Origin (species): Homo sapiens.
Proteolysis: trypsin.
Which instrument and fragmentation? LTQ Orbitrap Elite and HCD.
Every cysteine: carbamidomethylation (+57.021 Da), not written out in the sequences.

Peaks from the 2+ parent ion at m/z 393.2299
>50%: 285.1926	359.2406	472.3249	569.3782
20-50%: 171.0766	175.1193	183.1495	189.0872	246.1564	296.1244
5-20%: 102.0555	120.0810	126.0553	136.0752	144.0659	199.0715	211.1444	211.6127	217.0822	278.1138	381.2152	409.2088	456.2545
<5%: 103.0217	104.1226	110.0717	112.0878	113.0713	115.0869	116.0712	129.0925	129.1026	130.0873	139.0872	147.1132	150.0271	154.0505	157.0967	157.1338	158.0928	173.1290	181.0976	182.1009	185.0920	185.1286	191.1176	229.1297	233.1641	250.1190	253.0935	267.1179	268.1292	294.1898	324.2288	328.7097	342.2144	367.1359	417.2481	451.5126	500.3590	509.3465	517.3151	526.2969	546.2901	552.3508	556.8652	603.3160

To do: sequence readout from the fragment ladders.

Neutral mass 784.445 Da (precursor m/z 393.2299, 2+).

The y ions, taken from the C-terminus, build up from water plus a proton (19.018):
y1 175.1193: +156.1015 = R
y2 246.1564: +71.0371 = A
y3 359.2406: +113.0842 = L/I
y4 472.3249: +113.0843 = L/I
y5 569.3782: +97.0533 = P
The gap from the last y ion to the whole peptide (MH+) is 216.07, which corresponds to a gap that may be D + T, or E + S (this step gives no order)

These singly charged ions give only part of the sequence: [216.07]PLLAR. I and L are not distinguished.

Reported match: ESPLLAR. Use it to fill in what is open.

ES weighs 216.075, for the gap of 216.07.
Its calculated mass is 784.444 Da, and the precursor gives 784.445.

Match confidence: very high
Peaks accounted for: a1 102.0555, imm(R-NH3) 112.0878, SP-CO internal 157.0967, LA-CO internal 157.1338, y1-NH3 158.0928, y1 175.1193, PL-CO internal 183.1495, SP internal 185.0920, LA internal 185.1286, a2 189.0872, b2-H2O 199.0715, PL internal 211.1444, b2 217.0822, y2-NH3 229.1297, y2 246.1564, y5^2+ 285.1926, b3-H2O 296.1244, PLL internal 324.2288, y6^2+ 328.7097, y3-NH3 342.2144, y3 359.2406, b4-H2O 409.2088, y4 472.3249, y5-NH3 552.3508, y5 569.3782